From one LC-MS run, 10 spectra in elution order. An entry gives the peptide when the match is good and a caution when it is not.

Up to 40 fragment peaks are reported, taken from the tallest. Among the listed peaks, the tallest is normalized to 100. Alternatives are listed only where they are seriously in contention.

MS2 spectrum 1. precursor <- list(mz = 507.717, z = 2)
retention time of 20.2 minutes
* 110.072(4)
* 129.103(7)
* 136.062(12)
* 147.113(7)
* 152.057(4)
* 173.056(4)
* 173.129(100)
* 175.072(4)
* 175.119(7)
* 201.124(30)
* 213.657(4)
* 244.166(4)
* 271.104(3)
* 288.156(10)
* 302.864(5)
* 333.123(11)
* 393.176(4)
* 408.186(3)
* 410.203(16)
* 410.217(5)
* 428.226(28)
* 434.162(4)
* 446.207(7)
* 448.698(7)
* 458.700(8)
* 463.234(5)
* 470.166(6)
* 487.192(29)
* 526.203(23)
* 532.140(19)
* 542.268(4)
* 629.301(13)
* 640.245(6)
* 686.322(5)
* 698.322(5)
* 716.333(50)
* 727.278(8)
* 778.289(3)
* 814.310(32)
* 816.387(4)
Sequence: SLSSNPSS[Phospho]R
Confidence in the match: 60%
Other candidates: SLSSNPS[Phospho]SR (40%)
The doubt is over which residue is modified.
Matched peaks, taking the likeliest candidate: a2 at 173.129, y7-H3PO4 at 716.333, y7 at 814.310, b2 at 201.124, y4-H3PO4 at 428.226, y4 at 526.203, y6-H3PO4 at 629.301, b3 at 288.156, y6 at 727.278, y1 at 175.119, y5 at 640.245, internal-SS at 175.072, y5-H3PO4 at 542.268

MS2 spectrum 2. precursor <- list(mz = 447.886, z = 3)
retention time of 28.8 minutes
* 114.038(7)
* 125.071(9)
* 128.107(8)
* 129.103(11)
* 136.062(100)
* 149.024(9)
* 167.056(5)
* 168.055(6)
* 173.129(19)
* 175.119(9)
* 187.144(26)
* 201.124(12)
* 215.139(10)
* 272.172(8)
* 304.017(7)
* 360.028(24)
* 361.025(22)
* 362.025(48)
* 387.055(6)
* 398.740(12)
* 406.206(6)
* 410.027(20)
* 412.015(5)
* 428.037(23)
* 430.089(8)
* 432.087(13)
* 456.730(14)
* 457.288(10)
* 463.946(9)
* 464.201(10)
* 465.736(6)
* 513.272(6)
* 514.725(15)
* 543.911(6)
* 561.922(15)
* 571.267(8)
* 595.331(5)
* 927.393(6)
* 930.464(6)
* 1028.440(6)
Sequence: SLDNGGYYISPR
Confidence in the match: 65%
Matched peaks: a2 at 173.129, y8++ at 456.730, b2 at 201.124, y1 at 175.119, y2 at 272.172, y10++ at 571.267

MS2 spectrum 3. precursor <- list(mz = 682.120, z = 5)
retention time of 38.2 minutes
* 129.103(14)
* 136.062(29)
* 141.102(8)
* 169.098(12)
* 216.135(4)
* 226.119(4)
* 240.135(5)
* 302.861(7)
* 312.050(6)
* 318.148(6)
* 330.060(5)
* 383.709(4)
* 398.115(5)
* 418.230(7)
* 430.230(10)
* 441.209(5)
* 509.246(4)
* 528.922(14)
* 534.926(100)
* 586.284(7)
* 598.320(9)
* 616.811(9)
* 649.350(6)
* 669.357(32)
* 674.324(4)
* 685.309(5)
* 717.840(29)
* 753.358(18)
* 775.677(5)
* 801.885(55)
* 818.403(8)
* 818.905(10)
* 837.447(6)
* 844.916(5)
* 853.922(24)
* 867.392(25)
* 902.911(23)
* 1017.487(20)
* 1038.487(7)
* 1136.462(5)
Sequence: KTEAPAAPAAQETKS[Phospho]DGAPASDSKPGSSEAAPSSK
Confidence in the match: 60%
Other candidates: KTEAPAAPAAQET[Phospho]KSDGAPASDSKPGSSEAAPSSK (30%)
The doubt is over which residue is modified.
From protein: Brain acid soluble protein 1 (BASP1, P80723)
Matched peaks, taking the likeliest candidate: y17+++ at 534.926, y17++ at 801.885, b7 at 669.357, y15++ at 717.840, b17++ at 867.392, b18-H3PO4++ at 853.922, b18++ at 902.911, y11 at 1017.487, y16++ at 753.358, y1-H2O at 129.103, internal-AP at 169.098, b17-H3PO4++ 13C at 818.905, b4 at 430.230, b6 at 598.320, y13++ at 616.811, internal-AP-CO at 141.102, b17-H3PO4++ at 818.403, y4 at 418.230, internal-PASDSK at 586.284, b9 at 837.447, internal-APA at 240.135, y11++ at 509.246, y14++ at 674.324, internal-GAP at 226.119, b8++ at 383.709, y2-H2O at 216.135

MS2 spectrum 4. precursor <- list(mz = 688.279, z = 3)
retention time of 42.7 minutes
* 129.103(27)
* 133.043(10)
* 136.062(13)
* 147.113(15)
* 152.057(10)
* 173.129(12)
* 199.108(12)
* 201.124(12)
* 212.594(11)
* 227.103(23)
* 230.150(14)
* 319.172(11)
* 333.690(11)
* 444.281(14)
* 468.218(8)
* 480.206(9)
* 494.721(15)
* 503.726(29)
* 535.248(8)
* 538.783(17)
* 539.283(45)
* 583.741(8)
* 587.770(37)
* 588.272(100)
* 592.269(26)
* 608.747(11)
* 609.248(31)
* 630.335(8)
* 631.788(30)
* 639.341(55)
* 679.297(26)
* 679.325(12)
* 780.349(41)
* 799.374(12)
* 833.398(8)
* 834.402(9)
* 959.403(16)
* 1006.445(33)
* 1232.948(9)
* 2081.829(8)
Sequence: TKS[Phospho]WGEQC[Carbamidomethyl]PETSGTDSGR
Confidence in the match: 85%
PTMs: phosphorylation on S3 and carbamidomethylation on C8
Molecular formula: C79H124N25O36PS
Calculated mass: 2061.8099 Da
Cleavages seen: 8 of 17
From protein: Inositol-trisphosphate 3-kinase B (ITPKB, P27987)
Stretches of unproven order: T1-K2, S3-Q7, P9-E10, T14-D15, S16-R18
Matched peaks: y8 at 780.349, y10 at 1006.445, y10++ at 503.726, y7 at 679.297, y6 at 592.269, b8-H3PO4 at 959.403, y10-H2O++ at 494.721, b2 at 230.150, b7-H3PO4 at 799.374, y3 at 319.172, imm C(cam) at 133.043, b8-H3PO4++ at 480.206, y11++ at 583.741, y5 at 535.248

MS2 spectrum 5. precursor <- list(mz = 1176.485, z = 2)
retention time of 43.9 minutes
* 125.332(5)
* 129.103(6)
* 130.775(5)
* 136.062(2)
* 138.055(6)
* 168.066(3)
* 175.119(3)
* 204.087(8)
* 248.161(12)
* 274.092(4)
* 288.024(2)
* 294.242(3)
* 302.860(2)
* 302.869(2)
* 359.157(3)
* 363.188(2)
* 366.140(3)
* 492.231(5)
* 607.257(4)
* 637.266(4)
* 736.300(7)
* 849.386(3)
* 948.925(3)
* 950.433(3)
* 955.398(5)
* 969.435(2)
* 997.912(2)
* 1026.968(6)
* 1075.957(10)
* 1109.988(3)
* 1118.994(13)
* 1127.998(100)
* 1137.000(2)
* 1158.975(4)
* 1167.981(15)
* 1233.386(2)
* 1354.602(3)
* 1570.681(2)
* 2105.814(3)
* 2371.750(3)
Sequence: SDGVKESSES[Phospho]TNTTIEDEDTK
Confidence in the match: 30%
Other candidates: SDGVKESSESTNT[Phospho]TIEDEDTK (15%); SDGVKESSEST[Phospho]NTTIEDEDTK (15%); SDGVKES[Phospho]SESTNTTIEDEDTK (15%)
The doubt is over which residue is modified.
Matched peaks, taking the likeliest candidate: precursor-NH3++ at 1167.981, y2 at 248.161, y6 at 736.300, y1-H2O at 129.103, y4 at 492.231, y5 at 607.257, b4 at 359.157, y8 at 950.433, y7 at 849.386, y3 at 363.188

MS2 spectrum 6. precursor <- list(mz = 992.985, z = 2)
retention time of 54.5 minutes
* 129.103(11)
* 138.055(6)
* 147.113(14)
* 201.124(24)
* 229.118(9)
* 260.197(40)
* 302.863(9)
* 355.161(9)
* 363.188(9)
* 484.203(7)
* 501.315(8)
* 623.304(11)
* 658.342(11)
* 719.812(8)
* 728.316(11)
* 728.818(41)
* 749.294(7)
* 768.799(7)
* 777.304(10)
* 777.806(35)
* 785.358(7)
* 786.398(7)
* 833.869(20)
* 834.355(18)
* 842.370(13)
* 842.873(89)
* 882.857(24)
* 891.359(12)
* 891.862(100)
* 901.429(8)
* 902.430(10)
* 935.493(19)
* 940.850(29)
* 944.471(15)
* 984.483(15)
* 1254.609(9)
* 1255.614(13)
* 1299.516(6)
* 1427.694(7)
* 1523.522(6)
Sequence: SPTSSVATPSSTIST[Phospho]PTKR
Confidence in the match: 20%
Other candidates: S[Phospho]PTSSVATPSSTISTPTKR (15%); SPTSSVATPSSTIS[Phospho]TPTKR (15%)
The doubt is over which residue is modified.
Matched peaks, taking the likeliest candidate: precursor-NH3++ at 984.483, y11 13C at 1255.614, b4-H2O at 355.161, y11 at 1254.609, y4 at 501.315

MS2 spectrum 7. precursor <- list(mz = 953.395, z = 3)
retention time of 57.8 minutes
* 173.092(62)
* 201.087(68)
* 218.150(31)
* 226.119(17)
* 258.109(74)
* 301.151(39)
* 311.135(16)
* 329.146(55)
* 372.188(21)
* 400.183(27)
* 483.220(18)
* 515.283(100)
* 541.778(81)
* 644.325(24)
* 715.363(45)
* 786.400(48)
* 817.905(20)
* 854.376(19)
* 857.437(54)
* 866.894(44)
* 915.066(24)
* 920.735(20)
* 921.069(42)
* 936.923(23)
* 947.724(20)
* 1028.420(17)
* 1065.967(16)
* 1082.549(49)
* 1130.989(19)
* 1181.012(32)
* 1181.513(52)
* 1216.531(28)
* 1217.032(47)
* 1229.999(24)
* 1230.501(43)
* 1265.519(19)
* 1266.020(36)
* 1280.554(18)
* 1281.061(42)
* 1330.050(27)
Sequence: AEGAATEEEGT[Phospho]PKES[Phospho]EPQAAAEPAEAK
Confidence in the match: 99%
PTMs: phosphorylation on T11 and phosphorylation on S15
Molecular formula: C111H178N30O54P2
Calculated mass: 2857.1580 Da
Cleavages seen: 12 of 26
From protein: Brain acid soluble protein 1 (BASP1, P80723)
Stretches of unproven order: A1-E2, T6-T11, P12-E16, P17-Q18, P23-E25, A26-K27
Matched peaks: y5 at 515.283, y11++ at 541.778, b3 at 258.109, b2 at 201.087, a2 at 173.092, b4 at 329.146, y9 at 857.437, y22-H3PO4++ 13C at 1181.513, y11 at 1082.549, y8 at 786.400, y23-H3PO4++ 13C at 1217.032, y7 at 715.363, y16++ at 866.894, y22++ 13C at 1230.501, y25-H3PO4++ 13C at 1281.061, precursor-H3PO4+++ 13C at 921.069, a4 at 301.151, y23++ 13C at 1266.020, y22-H3PO4++ at 1181.012, y2 at 218.150, y23-H3PO4++ at 1216.531, b5 at 400.183, y22++ at 1229.999, y6 at 644.325, y18-H3PO4++ at 936.923, a5 at 372.188, y16-H3PO4++ at 817.905, precursor-H3PO4+++ at 920.735, precursor-NH3+++ at 947.724, y23++ at 1265.519, y25-H3PO4++ at 1280.554, b6-H2O at 483.220, b11-H3PO4 at 1028.420, internal-PQ at 226.119, y20-H3PO4++ at 1065.967, b4-H2O at 311.135

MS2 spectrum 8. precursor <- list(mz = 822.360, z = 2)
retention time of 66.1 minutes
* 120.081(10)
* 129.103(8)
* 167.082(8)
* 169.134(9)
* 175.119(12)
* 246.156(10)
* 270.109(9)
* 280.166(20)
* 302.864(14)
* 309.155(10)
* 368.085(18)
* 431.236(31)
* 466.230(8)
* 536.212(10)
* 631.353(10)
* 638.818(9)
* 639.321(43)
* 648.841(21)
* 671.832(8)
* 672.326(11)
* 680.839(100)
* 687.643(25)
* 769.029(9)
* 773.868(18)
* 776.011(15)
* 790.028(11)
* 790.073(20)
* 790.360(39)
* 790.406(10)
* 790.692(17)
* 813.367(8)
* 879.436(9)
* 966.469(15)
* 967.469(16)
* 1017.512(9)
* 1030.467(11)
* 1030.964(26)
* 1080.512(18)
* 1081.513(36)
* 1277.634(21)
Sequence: GET[Phospho]PVNSTM[Oxidation]SIGQAR
Confidence in the match: 99%
PTMs: phosphorylation on T3 and oxidation on M9
Molecular formula: C62H107N20O28PS
Calculated mass: 1642.7022 Da
Cleavages seen: 8 of 14
From protein: Guanine nucleotide-binding protein G(I)/G(S)/G(O) subunit gamma-3 (GNG3, P63215)
Stretches of unproven order: G1-T3, P4-V5, T8-M9, S10-I11, G12-Q13
Matched peaks: precursor-CH4SO++ at 790.360, y4 at 431.236, b3 at 368.085, y10 at 1080.512, y9 13C at 967.469, y9 at 966.469, y1 at 175.119, y2 at 246.156, y6 at 631.353, y8 at 879.436, y12++ at 638.818, b3-H3PO4 at 270.109, b5-H3PO4 at 466.230

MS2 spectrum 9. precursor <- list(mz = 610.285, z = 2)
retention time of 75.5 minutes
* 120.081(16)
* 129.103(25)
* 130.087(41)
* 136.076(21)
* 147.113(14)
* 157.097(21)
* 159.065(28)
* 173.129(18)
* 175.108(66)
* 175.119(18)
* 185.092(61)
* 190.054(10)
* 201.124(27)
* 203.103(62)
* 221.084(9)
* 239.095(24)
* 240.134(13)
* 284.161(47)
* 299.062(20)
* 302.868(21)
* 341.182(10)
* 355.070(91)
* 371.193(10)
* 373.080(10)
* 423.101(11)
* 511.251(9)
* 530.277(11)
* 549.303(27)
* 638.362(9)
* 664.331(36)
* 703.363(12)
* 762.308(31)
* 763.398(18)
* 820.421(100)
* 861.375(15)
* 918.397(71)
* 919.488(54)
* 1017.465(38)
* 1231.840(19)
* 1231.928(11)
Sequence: TTVGVDGS[Phospho]LYK
Confidence in the match: 99%
PTMs: phosphorylation on S8
Molecular formula: C50H83N12O21P
Calculated mass: 1218.5533 Da
Cleavages seen: 5 of 10
From protein: Hexokinase-1 (HK1, P19367)
Stretches of unproven order: D6-Y10
Matched peaks: y8-H3PO4 at 820.421, y8 at 918.397, a2 at 175.108, b2 at 203.103, b2-H2O at 185.092, y9-H3PO4 at 919.488, b3-H2O at 284.161, y1-NH3 at 130.087, y9 at 1017.465, y6-H3PO4 at 664.331, y6 at 762.308, internal-TV at 201.124, y5-H3PO4 at 549.303, y1-H2O at 129.103, internal-VG at 157.097, imm Y at 136.076, y7-H3PO4 at 763.398, internal-TV-CO at 173.129, y7 at 861.375, y1 at 147.113, b4-H2O at 341.182, internal-VGVD at 371.193

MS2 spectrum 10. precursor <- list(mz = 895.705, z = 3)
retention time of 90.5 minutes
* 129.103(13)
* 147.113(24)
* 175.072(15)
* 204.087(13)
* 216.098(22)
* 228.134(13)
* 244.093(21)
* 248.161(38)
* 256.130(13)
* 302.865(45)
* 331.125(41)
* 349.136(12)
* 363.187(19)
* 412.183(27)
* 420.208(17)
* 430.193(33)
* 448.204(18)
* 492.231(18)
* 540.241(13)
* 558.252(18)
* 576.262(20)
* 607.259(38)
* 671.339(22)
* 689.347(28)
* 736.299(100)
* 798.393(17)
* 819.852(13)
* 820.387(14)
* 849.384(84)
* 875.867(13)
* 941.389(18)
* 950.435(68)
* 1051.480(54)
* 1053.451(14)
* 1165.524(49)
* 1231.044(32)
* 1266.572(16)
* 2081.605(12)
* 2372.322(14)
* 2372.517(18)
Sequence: SSSSVQLMESS[Phospho]ESTNTTIEDEDTK
Confidence in the match: 60%
Other candidates: SSSSVQLMES[Phospho]SESTNTTIEDEDTK (30%); SSSSVQLMESSES[Phospho]TNTTIEDEDTK (10%)
The doubt is over which residue is modified.
From protein: Isoform B of Calcium/calmodulin-dependent protein kinase type II subunit alpha (CAMK2A, Q9UQM7-2)
Matched peaks, taking the likeliest candidate: y6 at 736.299, y7 at 849.384, y8 at 950.435, y9 at 1051.480, y10 at 1165.524, b4-H2O at 331.125, y2 at 248.161, y5 at 607.259, b5-H2O at 430.193, b7 at 689.347, y1 at 147.113, b7-H2O at 671.339, internal-TN at 216.098, b3-H2O at 244.093, b6 at 576.262, y3 at 363.187, b5 at 448.204, y4 at 492.231, b6-H2O at 558.252, a5 at 420.208, y11 at 1266.572, b2 at 175.072, b8 at 820.387, internal-VQ at 228.134, y1-H2O at 129.103, y15-H3PO4++ at 819.852, b4 at 349.136

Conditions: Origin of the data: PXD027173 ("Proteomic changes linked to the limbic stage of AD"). The sample is from Homo sapiens. Recorded for this sample: material: brain tissue, entorhinal cortex; clinical group: Alzheimer's disease (Braak stage III-IV); extract: Fe(III)-IMAC phosphopeptide enrichment. The peptides come from proteins digested with trypsin. Fragment spectra were generated by HCD and measured on Q Exactive HF.